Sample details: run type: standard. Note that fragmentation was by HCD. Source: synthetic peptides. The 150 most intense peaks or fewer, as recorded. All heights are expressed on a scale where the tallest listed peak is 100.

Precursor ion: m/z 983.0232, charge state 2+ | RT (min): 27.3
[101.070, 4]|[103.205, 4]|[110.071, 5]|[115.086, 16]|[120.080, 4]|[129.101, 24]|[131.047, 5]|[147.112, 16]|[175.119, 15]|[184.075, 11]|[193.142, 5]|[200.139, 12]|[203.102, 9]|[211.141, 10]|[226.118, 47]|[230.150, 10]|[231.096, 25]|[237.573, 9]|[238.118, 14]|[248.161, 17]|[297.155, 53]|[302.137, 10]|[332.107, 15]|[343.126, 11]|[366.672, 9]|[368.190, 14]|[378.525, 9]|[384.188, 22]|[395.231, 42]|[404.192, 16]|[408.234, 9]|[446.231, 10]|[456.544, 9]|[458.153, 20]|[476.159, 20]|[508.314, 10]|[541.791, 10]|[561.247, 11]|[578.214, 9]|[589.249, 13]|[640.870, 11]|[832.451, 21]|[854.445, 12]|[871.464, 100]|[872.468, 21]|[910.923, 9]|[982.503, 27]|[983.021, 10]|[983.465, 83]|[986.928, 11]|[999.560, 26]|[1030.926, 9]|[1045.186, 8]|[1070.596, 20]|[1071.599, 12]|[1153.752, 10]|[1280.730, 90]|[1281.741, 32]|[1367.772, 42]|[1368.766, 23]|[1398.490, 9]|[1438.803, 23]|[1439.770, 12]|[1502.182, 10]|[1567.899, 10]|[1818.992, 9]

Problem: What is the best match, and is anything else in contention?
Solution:
1. TEAPQASPLAKPLQSSSPR	0.99

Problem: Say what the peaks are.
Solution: {"175.119": "y1", "446.231": "y4", "871.464": "y8", "999.560": "y9", "1070.596": "y10", "1280.730": "y12", "640.870": "y12²⁺", "1367.772": "y13", "1438.803": "y14", "832.451": "y16²⁺", "231.096": "b2", "302.137": "b3", "854.445": "y8-NH3", "203.102": "a2", "983.021": "parent²⁺", "200.139": "int(AK)", "226.118": "int(PQ)", "297.155": "int(APQ)", "384.188": "int(PQAS)", "101.070": "immonium Q", "872.468": "y8+i", "1071.599": "y10+i", "1281.741": "y12+i", "1368.766": "y13+i"}

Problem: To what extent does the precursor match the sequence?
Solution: The m/z calculates to 983.0236, so the error is -0.4 ppm.

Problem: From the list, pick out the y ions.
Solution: y1, y4, y8, y9, y10, y12, y13, y14 and y16.